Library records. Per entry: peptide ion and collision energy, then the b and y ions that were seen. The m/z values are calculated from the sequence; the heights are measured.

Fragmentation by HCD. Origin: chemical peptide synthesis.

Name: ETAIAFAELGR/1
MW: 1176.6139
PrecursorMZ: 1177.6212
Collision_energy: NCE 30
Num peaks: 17
175.119 604 y(1)
232.140 193 y(2)
302.135 273 b(3)
345.224 999 y(3)
415.219 191 b(4)
474.267 190 y(4)
486.256 400 b(5)
545.304 179 y(5)
633.324 218 b(6)
692.373 212 y(6)
704.361 280 b(7)
763.410 206 y(7)
833.404 308 b(8)
876.494 131 y(8)
946.488 104 b(9)
947.531 85 y(9)
1048.579 681 y(10)

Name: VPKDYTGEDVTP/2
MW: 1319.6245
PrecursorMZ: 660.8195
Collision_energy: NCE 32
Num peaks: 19
116.071 999 y(1)
197.128 42 b(2)
217.118 482 y(2)
316.187 2 y(3)
325.223 24 b(3)
440.250 36 b(4)
445.716 15 b(8)^2+
503.230 306 b(9)^2+
552.764 48 b(10)^2+
603.288 101 b(11)^2+
611.285 4 y(11)^2+
704.361 57 b(6)
761.383 16 b(7)
890.425 59 b(8)
1005.452 324 b(9)
1104.521 202 b(10)
1124.511 3 y(10)
1205.568 165 b(11)
1221.563 3 y(11)

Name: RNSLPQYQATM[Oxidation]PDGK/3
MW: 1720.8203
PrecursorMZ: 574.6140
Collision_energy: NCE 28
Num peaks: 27
147.113 27 y(1)
204.134 106 y(2)
236.137 40 b(4)^2+
284.664 107 b(5)^2+
319.161 7 y(3)
332.652 29 y(6)^2+
348.693 85 b(6)^2+
358.183 77 b(3)
368.171 10 y(7)^2+
416.214 400 y(4)
430.225 121 b(7)^2+
432.200 29 y(8)^2+
471.267 999 b(4)
494.254 43 b(8)^2+
513.732 50 y(9)^2+
529.773 66 b(9)^2+
563.249 100 y(5)
568.320 18 b(5)
626.287 90 y(11)^2+
664.297 313 y(6)
696.379 954 b(6)
735.334 587 y(7)
859.442 234 b(7)
863.393 226 y(8)
987.501 41 b(8)
1026.456 180 y(9)
1058.538 16 b(9)

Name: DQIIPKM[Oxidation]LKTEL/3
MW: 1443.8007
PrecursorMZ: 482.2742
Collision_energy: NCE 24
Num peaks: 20
132.102 73 y(1)
244.093 691 b(2)
261.145 4 y(2)
357.177 177 b(3)
362.192 14 y(3)
375.707 20 y(6)^2+
421.726 4 b(7)^2+
439.754 32 y(7)^2+
470.261 46 b(4)
488.281 999 y(8)^2+
490.287 21 y(4)
544.823 625 y(9)^2+
601.365 972 y(10)^2+
603.371 30 y(5)
657.360 80 b(11)^2+
665.394 7 y(11)^2+
695.409 5 b(6)
750.407 24 y(6)
878.502 5 y(7)
975.554 67 y(8)

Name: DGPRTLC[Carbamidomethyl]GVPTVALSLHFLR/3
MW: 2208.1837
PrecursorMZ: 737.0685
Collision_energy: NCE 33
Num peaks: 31
175.119 221 y(1)
286.669 66 y(4)^2+
288.203 76 y(2)
386.727 38 y(6)^2+
400.690 24 b(7)^2+
426.210 22 b(4)
429.200 101 b(8)^2+
435.271 138 y(3)
443.269 34 y(7)^2+
478.735 68 b(9)^2+
478.787 91 y(8)^2+
527.257 35 b(5)
527.261 35 b(10)^2+
528.322 92 y(9)^2+
572.330 324 y(4)
578.846 35 y(10)^2+
627.372 526 y(11)^2+
640.341 36 b(6)
662.838 30 b(13)^2+
685.414 224 y(5)
719.380 26 b(14)^2+
772.446 709 y(6)
800.372 84 b(7)
857.393 632 b(8)
885.531 524 y(7)
956.462 999 b(9)
1055.636 233 y(9)
1154.562 73 b(11)
1156.684 154 y(10)
1253.736 583 y(11)
1324.668 40 b(13)

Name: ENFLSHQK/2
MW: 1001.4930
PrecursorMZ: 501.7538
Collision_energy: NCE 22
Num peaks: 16
147.113 116 y(1)
244.093 474 b(2)
275.171 245 y(2)
306.677 14 y(5)^2+
380.211 177 y(6)^2+
391.161 267 b(3)
412.230 175 y(3)
437.233 334 y(7)^2+
499.262 999 y(4)
504.245 86 b(4)
591.277 13 b(5)
612.346 593 y(5)
728.336 106 b(6)
759.415 691 y(6)
856.395 117 b(7)
873.458 40 y(7)

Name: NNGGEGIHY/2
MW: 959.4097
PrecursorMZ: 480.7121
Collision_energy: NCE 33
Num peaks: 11
182.081 263 y(1)
229.093 168 b(2)
286.115 37 b(3)
319.140 999 y(2)
432.224 58 y(3)
489.246 396 y(4)
618.288 111 y(5)
642.284 13 b(7)
675.310 162 y(6)
732.331 406 y(7)
846.374 85 y(8)

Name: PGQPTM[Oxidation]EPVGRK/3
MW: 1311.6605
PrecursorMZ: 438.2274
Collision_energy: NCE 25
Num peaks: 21
147.113 23 y(1)
155.081 94 b(2)
278.682 416 y(5)^2+
283.140 376 b(3)
343.203 15 y(6)^2+
360.235 114 y(3)
380.193 35 b(4)
416.721 64 y(7)^2+
459.304 123 y(4)
467.245 72 y(8)^2+
481.241 80 b(5)
515.771 999 y(9)^2+
556.357 724 y(5)
579.800 87 y(10)^2+
583.785 25 b(11)^2+
608.311 438 y(11)^2+
628.276 125 b(6)
685.399 156 y(6)
757.319 125 b(7)
832.435 36 y(7)
1030.535 29 y(9)